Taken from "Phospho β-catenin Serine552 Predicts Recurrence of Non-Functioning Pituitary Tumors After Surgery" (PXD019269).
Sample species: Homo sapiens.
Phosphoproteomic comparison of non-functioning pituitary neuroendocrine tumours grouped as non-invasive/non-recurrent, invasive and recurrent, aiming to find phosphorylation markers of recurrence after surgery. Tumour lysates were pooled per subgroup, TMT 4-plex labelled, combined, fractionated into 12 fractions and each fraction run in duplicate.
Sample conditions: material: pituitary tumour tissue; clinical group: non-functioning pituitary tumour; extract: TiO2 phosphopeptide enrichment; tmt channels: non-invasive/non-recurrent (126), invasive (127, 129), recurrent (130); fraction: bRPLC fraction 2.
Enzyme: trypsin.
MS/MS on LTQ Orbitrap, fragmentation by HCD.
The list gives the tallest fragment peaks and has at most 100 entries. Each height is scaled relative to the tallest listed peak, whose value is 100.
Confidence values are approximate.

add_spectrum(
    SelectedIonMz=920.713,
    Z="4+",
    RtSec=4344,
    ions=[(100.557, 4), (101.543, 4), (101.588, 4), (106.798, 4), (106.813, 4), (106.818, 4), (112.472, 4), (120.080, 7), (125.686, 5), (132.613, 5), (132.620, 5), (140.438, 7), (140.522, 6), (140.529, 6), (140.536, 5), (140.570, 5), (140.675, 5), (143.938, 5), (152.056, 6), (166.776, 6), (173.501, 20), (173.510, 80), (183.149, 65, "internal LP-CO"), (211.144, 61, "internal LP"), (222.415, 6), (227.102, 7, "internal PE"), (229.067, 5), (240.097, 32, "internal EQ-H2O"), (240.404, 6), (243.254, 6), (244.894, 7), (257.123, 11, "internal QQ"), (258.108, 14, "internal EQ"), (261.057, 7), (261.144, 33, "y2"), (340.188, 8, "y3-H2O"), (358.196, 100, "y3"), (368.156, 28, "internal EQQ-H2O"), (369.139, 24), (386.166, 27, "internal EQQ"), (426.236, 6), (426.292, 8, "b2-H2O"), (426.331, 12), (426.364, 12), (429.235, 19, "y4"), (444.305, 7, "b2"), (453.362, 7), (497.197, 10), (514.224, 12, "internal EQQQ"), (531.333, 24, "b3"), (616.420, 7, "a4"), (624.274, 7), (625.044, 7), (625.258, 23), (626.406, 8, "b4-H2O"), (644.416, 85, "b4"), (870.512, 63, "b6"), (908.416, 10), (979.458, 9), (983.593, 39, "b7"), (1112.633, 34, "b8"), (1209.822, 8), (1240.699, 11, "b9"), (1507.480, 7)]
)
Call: [+229.1629]-TLSLPELEQQQEQQQEQQQEQVQMLAPLE
Estimated confidence: 90%
Calculated monoisotopic mass: 3678.8250 Da | Intensity explained: 65% | Bond coverage: 10 of 28 | Protein's organism: Homo sapiens | Peptide ends: one end was not made by the enzyme | Order not shown by the fragments: T1-L2, P5-E6, Q10-L25, L28-E29